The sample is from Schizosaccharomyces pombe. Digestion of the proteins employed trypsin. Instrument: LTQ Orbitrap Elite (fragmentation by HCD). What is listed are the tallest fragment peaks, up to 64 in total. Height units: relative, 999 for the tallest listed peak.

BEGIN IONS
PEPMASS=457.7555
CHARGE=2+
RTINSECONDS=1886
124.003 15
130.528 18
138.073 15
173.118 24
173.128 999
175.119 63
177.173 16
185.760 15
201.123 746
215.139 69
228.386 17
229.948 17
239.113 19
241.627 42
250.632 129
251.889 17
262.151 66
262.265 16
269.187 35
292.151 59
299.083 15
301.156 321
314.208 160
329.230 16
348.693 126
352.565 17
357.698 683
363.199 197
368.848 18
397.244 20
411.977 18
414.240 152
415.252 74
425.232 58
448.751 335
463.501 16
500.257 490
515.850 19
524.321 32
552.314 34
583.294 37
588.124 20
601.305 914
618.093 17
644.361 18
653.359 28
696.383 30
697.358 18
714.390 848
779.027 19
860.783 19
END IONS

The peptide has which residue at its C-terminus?
The residue is arginine (R).

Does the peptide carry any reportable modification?
No, nothing to report.

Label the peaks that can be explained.
173.128 [a2], 601.305 [y5], 714.390 [y6], 201.123 [b2], 357.698 [y6^2], 500.257 [y4], 448.751 [p-18^2], 301.156 [y5^2], 363.199 [y3], 314.208 [b3], 414.240 [y7^2], 250.632 [y4^2], 348.693 [y6-18^2], 415.252 [b4], 215.139 [LT internal], 262.151 [y2], 175.119 [y1], 292.151 [y5-18^2], 241.627 [y4-18^2], 583.294 [y5-18], 552.314 [b5], 524.321 [a5], 696.383 [y6-18], 653.359 [b6], 397.244 [b4-18], 239.113 [TH internal], 697.358 [y6-17]

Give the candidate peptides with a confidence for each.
{"SLLTHTSR": 0.99}

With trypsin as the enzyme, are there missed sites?
Zero.

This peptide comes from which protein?
Large ribosomal subunit protein uL3A (rpl301, P40372), residues 341 to 348 (not unique: other genes encoding it, 1).